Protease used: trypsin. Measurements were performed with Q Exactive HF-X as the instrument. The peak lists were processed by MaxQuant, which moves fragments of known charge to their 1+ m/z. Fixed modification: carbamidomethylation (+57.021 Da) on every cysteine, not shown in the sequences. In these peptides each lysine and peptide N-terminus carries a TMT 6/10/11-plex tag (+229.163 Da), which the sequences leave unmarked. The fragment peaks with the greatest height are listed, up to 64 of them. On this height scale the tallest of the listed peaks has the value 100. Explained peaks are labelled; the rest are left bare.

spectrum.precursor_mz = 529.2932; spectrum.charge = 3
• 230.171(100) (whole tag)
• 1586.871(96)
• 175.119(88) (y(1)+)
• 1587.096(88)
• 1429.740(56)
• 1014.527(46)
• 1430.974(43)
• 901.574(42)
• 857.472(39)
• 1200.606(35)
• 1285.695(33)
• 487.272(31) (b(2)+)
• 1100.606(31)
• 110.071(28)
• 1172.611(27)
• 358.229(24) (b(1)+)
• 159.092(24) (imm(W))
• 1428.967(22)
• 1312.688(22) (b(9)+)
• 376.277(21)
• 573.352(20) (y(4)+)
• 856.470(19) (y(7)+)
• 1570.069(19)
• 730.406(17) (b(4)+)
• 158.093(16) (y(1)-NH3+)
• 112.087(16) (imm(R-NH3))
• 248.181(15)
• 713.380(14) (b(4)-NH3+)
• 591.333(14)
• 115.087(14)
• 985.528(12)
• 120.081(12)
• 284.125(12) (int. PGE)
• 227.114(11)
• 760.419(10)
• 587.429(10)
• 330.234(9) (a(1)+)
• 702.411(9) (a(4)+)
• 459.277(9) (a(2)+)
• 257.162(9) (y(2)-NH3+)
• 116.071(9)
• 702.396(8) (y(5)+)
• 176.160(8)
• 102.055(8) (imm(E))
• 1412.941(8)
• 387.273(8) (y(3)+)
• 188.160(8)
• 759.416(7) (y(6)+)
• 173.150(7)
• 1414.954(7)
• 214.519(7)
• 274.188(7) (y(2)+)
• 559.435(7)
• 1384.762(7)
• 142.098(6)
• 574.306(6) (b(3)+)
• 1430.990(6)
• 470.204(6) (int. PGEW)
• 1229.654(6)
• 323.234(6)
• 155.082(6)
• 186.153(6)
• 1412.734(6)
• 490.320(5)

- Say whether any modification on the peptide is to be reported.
  No modifications to list.

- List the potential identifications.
  1. QESRPGEWLVR, confident

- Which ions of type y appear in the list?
  y1, y2, y3, y4, y5, y6 and y7.

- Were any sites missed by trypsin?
  No.